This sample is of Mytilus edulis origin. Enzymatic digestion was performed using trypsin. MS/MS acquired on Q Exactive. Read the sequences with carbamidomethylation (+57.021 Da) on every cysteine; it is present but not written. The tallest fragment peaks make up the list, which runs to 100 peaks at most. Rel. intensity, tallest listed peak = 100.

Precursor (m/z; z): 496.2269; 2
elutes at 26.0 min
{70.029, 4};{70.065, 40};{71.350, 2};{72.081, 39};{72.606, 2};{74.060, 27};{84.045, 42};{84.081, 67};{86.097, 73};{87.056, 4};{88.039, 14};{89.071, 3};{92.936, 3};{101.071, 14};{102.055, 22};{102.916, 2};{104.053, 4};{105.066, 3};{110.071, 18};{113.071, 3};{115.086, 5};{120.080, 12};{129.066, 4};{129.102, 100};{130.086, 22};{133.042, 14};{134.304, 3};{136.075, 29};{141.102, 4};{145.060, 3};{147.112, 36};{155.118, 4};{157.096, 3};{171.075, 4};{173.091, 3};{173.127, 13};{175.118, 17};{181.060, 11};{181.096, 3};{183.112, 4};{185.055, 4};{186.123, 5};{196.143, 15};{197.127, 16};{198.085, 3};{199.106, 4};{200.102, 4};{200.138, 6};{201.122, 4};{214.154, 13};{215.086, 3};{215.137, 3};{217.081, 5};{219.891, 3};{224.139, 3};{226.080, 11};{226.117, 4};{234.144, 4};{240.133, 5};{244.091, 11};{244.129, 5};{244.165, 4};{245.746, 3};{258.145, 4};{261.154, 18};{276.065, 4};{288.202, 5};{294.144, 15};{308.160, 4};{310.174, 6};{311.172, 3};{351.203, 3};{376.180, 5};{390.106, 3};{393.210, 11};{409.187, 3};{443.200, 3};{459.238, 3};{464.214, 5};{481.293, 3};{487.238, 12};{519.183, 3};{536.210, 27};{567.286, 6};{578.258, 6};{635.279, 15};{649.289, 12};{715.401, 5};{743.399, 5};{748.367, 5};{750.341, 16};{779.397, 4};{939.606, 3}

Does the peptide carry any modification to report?
Negative.

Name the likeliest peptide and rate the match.
ENLVCDNK
Assignment confidence: 99%

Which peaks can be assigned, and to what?
y1-H2O+ 129.10, L/I immonium 86.10, K-NH3 immonium 84.08, E-H2O immonium 84.05, V immonium 72.08, y1+ 147.11, y4+ 536.21, y1-NH3+ 130.09, a1+ 102.06, y2+ 261.15, y5+ 635.28, D immonium 88.04, C(cam) immonium 133.04, b2-H2O+ 226.08, b2+ 244.09, y2-NH3+ 244.13, y3+ 376.18, y6+ 748.37, N immonium 87.06, CDN internal 390.11, y4-NH3+ 519.18

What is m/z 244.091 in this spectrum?
The annotation at m/z 244.091 is b2+, which stands for the first 2 residues (EN), charge 1+.

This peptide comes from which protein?
SLC22A4_5 (MEDL_68731, A0A8S3VJY2), residues 132 to 139 (not unique: other genes encoding it, 1).

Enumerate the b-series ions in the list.
b2.